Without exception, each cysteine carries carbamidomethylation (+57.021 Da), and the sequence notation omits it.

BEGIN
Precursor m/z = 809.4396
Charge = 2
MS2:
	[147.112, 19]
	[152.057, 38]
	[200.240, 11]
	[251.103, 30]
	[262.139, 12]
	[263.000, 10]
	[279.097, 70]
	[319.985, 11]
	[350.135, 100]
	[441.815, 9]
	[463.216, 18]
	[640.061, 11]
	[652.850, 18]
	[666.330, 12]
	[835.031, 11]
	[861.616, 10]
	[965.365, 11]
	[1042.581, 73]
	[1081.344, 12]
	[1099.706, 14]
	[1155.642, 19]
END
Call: DYAILPVDTQLIEK
Estimated probability: 90%
Could also be: none
Modified residues: none | Elemental formula: C74H120N16O24 | Monoisotopic mass: 1616.8661 Da | Precursor error: -0.9 ppm | Cleavages seen: 5 of 13 | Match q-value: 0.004 | Protein's organism: Caenorhabditis elegans | Observed mass: 1616.865 Da | Residues whose order the peaks leave open: D1-Y2, P6-E13
Peak labels: y1 +K 147.112; y9 1042.581; y10 +L 1155.642; b2 +DY 279.097; b3 +A 350.135; b4 +I 463.216; a2 251.103

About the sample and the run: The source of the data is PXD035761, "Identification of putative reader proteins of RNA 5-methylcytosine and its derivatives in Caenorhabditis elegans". The sample analysed here came from Caenorhabditis elegans. Sample conditions: material: whole worm lysate, RNA bait pulldown; time: gravid adult; medium: NGM plates with E. coli HB101. The proteins were cleaved with trypsin. Acquired on Q Exactive. The peak lists were processed by MaxQuant, which moves fragments of known charge to their 1+ m/z.